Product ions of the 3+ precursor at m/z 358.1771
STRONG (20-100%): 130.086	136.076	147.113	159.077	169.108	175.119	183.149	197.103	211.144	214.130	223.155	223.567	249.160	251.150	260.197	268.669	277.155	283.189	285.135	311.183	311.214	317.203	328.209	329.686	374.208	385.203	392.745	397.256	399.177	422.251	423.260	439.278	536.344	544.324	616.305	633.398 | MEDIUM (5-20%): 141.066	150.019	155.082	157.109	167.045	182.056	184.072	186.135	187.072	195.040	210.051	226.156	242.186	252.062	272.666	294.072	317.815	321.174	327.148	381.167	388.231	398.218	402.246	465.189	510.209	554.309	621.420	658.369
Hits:
  NNGENFHIK: confident
Calculated mass: 1071.5098 Da
Precursor error: -0.3 ppm
Explained intensity: 27%
Cleavages seen: 5 of 8
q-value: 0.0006
Taxon: Cajanus cajan
Neutral mass: 1071.509 Da
Fragment matches: 130.086 y1-NH3; 147.113 y1; 242.186 y2-H2O; 260.197 y2; 272.666 y4++; 321.174 y5-NH3++; 329.686 y5++; 385.203 y6-H2O++; 397.256 y3; 398.218 internal-FHI; 399.177 internal-NFH; 544.324 y4; 658.369 y5
Likely also present: RGPKPIYLK/3 at m/z 357.89, with 214.130 b2; 311.183 b3; 423.260 y3; 439.278 b4; 536.344 y4; 633.398 y5

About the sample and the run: In terms of species, the sample is from Cajanus cajan. Proteolysis was carried out with trypsin. The peptides were measured on Q Exactive HF.